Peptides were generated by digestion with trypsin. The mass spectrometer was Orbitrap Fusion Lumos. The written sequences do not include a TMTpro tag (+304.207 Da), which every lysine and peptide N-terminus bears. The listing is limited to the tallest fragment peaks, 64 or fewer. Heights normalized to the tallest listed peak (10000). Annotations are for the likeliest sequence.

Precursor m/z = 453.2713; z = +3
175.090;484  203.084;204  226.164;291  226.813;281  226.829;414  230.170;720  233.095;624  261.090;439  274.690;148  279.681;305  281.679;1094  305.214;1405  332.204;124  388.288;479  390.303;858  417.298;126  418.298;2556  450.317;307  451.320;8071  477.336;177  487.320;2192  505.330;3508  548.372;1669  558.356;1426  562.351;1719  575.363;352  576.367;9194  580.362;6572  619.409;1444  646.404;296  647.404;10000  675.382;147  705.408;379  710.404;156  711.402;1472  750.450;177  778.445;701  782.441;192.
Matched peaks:
- y1, 451.32
- y1++, 226.16
- y2, 580.36
- y3, 711.40
- y4, 782.44
- b1, 418.30
- b2, 505.33
- b3, 576.37
- b4, 647.40
- b5, 778.45
- y2-H2O, 562.35
- y2-H2O++, 281.68
- b2-H2O, 487.32
- b3-H2O, 558.36
- a1, 390.30
- a2, 477.34
- a3, 548.37
- a4, 619.41
- a5, 750.45
- int. AM-CO, 175.09
- int. AM, 203.08
- int. ME-CO, 233.10
- int. ME, 261.09
- cleaved tag, 305.21
ID: ISAAMEK (prob. 98%)
Precursor error: -0.8 ppm; Matched intensity: 93%; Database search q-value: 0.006; Residues whose order the peaks leave open: none